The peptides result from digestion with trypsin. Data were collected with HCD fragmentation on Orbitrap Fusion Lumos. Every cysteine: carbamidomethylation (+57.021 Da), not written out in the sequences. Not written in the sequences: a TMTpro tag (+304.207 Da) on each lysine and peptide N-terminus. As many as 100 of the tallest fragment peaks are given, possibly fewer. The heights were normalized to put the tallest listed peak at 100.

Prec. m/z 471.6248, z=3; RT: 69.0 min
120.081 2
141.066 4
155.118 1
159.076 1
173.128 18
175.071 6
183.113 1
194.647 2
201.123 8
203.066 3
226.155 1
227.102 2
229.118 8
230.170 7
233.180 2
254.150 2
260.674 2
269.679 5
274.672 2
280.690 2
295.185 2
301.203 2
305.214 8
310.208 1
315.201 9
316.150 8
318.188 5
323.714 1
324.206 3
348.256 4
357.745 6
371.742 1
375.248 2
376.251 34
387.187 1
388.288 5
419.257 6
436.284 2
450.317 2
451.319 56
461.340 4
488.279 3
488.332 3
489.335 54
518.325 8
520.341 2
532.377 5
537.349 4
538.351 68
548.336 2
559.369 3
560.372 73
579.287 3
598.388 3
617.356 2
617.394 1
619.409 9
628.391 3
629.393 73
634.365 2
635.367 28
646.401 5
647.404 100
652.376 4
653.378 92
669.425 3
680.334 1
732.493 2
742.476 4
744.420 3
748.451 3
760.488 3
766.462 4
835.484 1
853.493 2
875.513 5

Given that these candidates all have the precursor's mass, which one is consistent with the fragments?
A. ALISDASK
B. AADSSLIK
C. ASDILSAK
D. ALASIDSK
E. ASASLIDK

Candidate D. For the b and y ions, the match counts are 6 for A, 2 for B, 2 for C, 12 for D and 2 for E.

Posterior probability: 99%
Peak annotations:
mz,ion
141.07,int(AS-H2O)
159.08,int(AS)
173.13,int(SI-CO)
175.07,int(DS-CO)
183.11,int(SI-H2O)
201.12,int(SI)
203.07,int(DS)
229.12,int(ID)
260.67,y2-H2O^2
269.68,y2^2
305.21,intact tag
316.15,int(SID)
318.19,y3-H2O^2
348.26,a1
376.25,b1
387.19,int(ASID)
451.32,y1
461.34,a2
489.34,b2
520.34,y2-H2O
532.38,a3
538.35,y2
560.37,b3
619.41,a4
629.39,b4-H2O
635.37,y3-H2O
647.40,b4
653.38,y3
732.49,a5
742.48,b5-H2O
748.45,y4-H2O
760.49,b5
766.46,y4
835.48,y5-H2O
853.49,y5
875.51,b6